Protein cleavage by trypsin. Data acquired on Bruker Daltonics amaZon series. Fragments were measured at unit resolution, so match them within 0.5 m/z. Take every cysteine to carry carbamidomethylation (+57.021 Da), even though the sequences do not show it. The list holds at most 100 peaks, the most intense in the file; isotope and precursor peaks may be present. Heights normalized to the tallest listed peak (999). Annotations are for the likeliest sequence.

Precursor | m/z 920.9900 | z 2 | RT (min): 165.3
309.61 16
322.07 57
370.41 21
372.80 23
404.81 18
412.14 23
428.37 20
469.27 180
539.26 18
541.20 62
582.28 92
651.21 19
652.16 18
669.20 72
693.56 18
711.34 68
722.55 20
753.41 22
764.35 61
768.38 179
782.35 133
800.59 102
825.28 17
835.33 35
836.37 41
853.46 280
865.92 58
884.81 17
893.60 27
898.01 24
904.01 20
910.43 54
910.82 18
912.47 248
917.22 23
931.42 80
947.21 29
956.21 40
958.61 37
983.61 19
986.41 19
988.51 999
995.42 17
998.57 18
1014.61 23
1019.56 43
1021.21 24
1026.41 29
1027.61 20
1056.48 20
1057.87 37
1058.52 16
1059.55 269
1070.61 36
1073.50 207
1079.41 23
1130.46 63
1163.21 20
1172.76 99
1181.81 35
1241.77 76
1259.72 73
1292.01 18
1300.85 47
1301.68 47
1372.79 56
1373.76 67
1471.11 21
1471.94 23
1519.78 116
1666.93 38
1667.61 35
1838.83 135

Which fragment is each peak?
y(2)+ at 322.07, y(3)+ at 469.27, b(5)+ at 541.20, y(4)+ at 582.28, b(7)+ at 669.20, y(5)+ at 711.34, b(8)-H2O+ at 764.35, y(6)+ at 768.38, b(8)+ at 782.35, y(15)++ at 800.59, b(9)-H2O+ at 835.33, b(9)-NH3+ at 836.37, b(9)+ at 853.46, b(10)-NH3+ at 893.60, b(10)+ at 910.43, y(7)+ at 931.42, y(8)+ at 988.51, y(9)+ at 1059.55, b(11)+ at 1073.50, b(12)+ at 1130.46, y(10)+ at 1172.76, b(13)-H2O+ at 1241.77, b(13)+ at 1259.72, b(14)+ at 1372.79, b(15)+ at 1519.78, b(16)+ at 1666.93

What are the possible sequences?
IQEGIGALAGYGEIFFR
P(correct): 0.99

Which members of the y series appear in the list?
y2, y3, y4, y5, y6, y7, y8, y9, y10 and y15.

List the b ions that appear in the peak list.
b5, b7, b8, b9, b10, b11, b12, b13, b14, b15 and b16.